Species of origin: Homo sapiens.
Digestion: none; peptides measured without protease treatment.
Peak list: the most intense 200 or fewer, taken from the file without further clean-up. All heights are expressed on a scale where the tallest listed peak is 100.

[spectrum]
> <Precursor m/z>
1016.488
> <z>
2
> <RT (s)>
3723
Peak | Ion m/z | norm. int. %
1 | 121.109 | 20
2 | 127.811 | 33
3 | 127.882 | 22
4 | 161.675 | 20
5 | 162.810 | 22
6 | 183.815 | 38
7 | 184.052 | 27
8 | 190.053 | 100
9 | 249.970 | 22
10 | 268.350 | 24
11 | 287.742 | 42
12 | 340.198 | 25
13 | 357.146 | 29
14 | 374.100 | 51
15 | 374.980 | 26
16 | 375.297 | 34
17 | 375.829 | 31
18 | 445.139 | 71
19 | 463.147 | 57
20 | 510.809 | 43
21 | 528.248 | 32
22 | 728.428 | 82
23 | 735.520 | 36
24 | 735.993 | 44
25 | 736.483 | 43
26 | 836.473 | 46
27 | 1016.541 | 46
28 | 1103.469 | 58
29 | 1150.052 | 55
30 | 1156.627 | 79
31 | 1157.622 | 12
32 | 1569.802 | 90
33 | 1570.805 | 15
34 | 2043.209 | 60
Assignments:
y7 728.43
y11 1156.63
y15 1569.80
b1 +(ac)-M(ox) 190.05
b4 +DSA 463.15
b10 1103.47
b3-H2O 374.10
b4-H2O 445.14
internal-PNK 340.20
y11 iso1 1157.62
y15 iso1 1570.81
Possible identities:
#1 (ac)-M(ox)DSAGQDINLNSPNKGLLS (prob. 0.90)
Matched intensity: 45%
Backbone bonds with an ion: 5 of 18
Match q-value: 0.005
Protein match: Tumor protein D54 (TPD52L2, O43399)
Residues: 1-19
Species: Homo sapiens
Observed mass: 2030.961 Da